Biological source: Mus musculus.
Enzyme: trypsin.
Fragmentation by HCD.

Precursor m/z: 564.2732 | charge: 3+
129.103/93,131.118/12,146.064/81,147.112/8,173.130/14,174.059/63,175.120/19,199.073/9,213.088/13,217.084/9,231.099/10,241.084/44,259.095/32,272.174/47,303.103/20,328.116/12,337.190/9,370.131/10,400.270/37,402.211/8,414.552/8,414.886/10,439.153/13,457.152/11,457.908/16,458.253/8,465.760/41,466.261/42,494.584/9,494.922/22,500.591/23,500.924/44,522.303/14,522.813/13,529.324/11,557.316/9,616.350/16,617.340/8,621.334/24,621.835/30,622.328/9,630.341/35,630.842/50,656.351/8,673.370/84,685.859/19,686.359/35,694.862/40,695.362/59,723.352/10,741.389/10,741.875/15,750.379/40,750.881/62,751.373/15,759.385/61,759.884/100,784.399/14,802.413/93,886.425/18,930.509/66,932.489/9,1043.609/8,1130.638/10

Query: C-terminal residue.
Arginine, R.

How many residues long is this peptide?
The peptide has 14 residues.

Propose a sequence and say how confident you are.
* (ac)-MEEESIKEGSEKPR	99%

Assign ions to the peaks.
146.064: a1, 174.059: b1, 175.120: y1, 199.073: internal ES-H2O, 217.084: internal ES, 231.099: internal EE-CO, 241.084: internal EE-H2O, 259.095: internal EE, 272.174: y2, 303.103: b2, 337.190: y6++, 400.270: y3, 465.760: y8++, 466.261: y8++ isotope, 522.303: y9++, 529.324: y4, 616.350: y5, 621.334: y11-H2O++, 621.835: y11-NH3++, 630.341: y11++, 630.842: y11++ isotope, 656.351: y6-NH3, 673.370: y6, 685.859: y12-H2O++, 686.359: y12-NH3++, 694.862: y12++, 695.362: y12++ isotope, 750.379: y13-H2O++, 750.881: y13-NH3++, 759.385: y13++, 759.884: y13++ isotope, 784.399: y7-H2O, 802.413: y7, 930.509: y8, 1043.609: y9, 1130.638: y10

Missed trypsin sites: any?
1; cleavage was missed after K7.

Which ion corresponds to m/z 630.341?
The ion y11++ gives the peak at m/z 630.341; it corresponds to the last 11 residues (ESIKEGSEKPR), charge 2+.